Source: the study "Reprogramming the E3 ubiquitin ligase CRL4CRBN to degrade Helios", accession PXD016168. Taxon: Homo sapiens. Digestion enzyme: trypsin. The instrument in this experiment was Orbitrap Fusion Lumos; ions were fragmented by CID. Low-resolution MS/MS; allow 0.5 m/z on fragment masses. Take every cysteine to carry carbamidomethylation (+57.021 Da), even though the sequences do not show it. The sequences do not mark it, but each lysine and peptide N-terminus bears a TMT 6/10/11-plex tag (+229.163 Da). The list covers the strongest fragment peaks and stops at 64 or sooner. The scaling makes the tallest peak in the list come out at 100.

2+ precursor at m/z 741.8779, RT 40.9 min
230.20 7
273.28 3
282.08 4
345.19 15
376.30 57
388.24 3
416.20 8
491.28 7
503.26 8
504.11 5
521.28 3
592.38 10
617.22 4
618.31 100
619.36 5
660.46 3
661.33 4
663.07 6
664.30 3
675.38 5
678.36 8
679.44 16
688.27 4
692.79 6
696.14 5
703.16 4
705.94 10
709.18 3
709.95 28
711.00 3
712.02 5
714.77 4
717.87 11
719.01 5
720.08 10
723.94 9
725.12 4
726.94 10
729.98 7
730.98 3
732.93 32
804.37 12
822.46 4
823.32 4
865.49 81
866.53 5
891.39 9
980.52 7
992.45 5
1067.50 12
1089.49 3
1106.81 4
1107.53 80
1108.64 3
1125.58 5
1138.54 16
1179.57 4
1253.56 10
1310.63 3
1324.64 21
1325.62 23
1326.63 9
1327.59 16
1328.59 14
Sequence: DASN(deam)WSTDK (0.99)
Modified residues: deamidation on N4 | Chemical formula: C58[13C]8H101N13[15N]2O23 | Calculated mass: 1481.7404 Da | Mass error: +0.6 ppm | Intensity explained: 62% | Cleavages seen: 8 of 8 | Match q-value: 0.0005 | Species: Homo sapiens | Neutral mass: 1481.741 Da | Order taken from the database: none
Peak identities:
* 345.19 = b1+
* 376.30 = y1+
* 388.24 = a2+
* 416.20 = b2+
* 491.28 = y2+
* 503.26 = b3+
* 592.38 = y3+
* 618.31 = b4+
* 619.36 = b4+ iso1
* 661.33 = y4-H2O+
* 679.44 = y4+
* 732.93 = parent-H2O++
* 804.37 = b5+
* 865.49 = y5+
* 866.53 = y5+ iso1
* 891.39 = b6+
* 980.52 = y6+
* 992.45 = b7+
* 1067.50 = y7+
* 1089.49 = b8-H2O+
* 1107.53 = b8+
* 1108.64 = b8+ iso1
* 1138.54 = y8+